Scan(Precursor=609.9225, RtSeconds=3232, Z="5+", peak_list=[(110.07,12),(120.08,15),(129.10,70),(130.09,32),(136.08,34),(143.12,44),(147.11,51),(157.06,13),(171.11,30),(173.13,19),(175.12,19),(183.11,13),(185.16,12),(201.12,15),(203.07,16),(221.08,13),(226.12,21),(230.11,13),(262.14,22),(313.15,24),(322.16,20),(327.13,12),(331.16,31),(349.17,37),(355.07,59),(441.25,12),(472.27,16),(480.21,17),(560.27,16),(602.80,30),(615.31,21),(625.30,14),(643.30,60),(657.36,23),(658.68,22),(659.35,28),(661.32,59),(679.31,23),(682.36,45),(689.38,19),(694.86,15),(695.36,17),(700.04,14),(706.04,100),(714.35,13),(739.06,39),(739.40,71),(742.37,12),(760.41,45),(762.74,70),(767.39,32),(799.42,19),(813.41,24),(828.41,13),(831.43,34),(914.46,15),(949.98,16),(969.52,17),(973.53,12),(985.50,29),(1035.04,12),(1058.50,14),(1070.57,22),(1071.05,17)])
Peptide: SN[Deamidated]KTQTVAVAAGRSWVAIPREQLTMSDK
Estimated confidence: strong
Calculated monoisotopic mass: 3044.5713 Da; Precursor mass error: +1.6 ppm; Bond coverage: 16 of 27; Observed mass: 3044.576 Da
Annotated peaks: {"y1": 147.11, "y2": 262.14, "y3": 349.17, "y4": 480.21, "y10++": 602.80, "y11++": 659.35, "y12++": 694.86, "y17+++": 658.68, "y18+++": 682.36, "y19+++": 706.04, "y20+++": 739.06, "y21+++": 762.74, "b2": 203.07, "b3": 331.16, "b5": 560.27, "b6": 661.32, "b8": 831.43, "y1-H2O": 129.10, "y1-NH3": 130.09, "b3-H2O": 313.15, "b6-H2O": 643.30, "b6-H2O++": 322.16, "b7-H2O": 742.37, "b8-H2O": 813.41, "VA-CO internal": 143.12, "VA internal": 171.11, "TV-CO internal": 173.13, "TV-H2O internal": 183.11, "TV internal": 201.12, "TQ internal": 230.11, "y12++ isotope": 695.36, "y20+++ isotope": 739.40}

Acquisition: Organism of origin: Homo sapiens. Enzyme used for proteolysis: trypsin. The fragmentation method was HCD.